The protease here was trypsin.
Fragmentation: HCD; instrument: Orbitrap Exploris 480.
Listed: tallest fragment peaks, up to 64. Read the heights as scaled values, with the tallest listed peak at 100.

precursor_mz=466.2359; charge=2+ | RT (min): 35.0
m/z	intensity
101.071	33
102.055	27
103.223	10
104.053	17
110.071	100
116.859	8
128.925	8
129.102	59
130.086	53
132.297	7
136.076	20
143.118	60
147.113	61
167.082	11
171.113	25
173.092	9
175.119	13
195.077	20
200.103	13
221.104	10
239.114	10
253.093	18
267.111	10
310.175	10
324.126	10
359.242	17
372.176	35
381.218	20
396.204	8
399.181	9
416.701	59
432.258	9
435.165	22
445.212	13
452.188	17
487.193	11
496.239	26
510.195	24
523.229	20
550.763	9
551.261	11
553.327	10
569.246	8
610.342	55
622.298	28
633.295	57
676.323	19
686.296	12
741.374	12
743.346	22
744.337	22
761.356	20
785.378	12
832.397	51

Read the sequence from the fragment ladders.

Precursor m/z 466.2359, charge 2+, neutral mass 930.457 Da.

With water plus a proton (19.018) as the starting point, the y ladder from the C-terminus reads:
y1 147.113: +128.095 = K
y2 310.175: +163.062 = Y
y3 381.218: +71.043 = A
y4 496.239: +115.021 = D
y5 633.295: +137.056 = H
y6 761.356: +128.061 = Q
y7 832.397: +71.041 = A
MH+ minus the last y ion: 99.07 = V

b ladder from the N-terminus, baseline proton = 1.007:
b2 171.113: +170.106 = maybe A + V, or G + L/I; order not shown
b 551.261: +380.148 = a gap, left open
b 622.298: +71.037 = A
The gap from the last b ion to the whole peptide (MH+, less water) is 291.16, which corresponds to maybe K + Y; order not shown

VAQHDAYK is the matched peptide, and its calculated mass is 930.456 Da.

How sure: 99%
Peaks accounted for: 101.071: Q immonium, 110.071: H immonium, 129.102: y1-18, 130.086: y1-17, 136.076: Y immonium, 143.118: a2, 147.113: y1, 171.113: b2, 200.103: internal AQ, 253.093: internal HD, 310.175: y2, 372.176: y6-18(2+), 381.218: y3, 416.701: y7(2+), 452.188: internal AQHD, 487.193: internal HDAY, 496.239: y4, 551.261: b5, 622.298: b6, 633.295: y5, 743.346: y6-18, 744.337: y6-17, 761.356: y6, 832.397: y7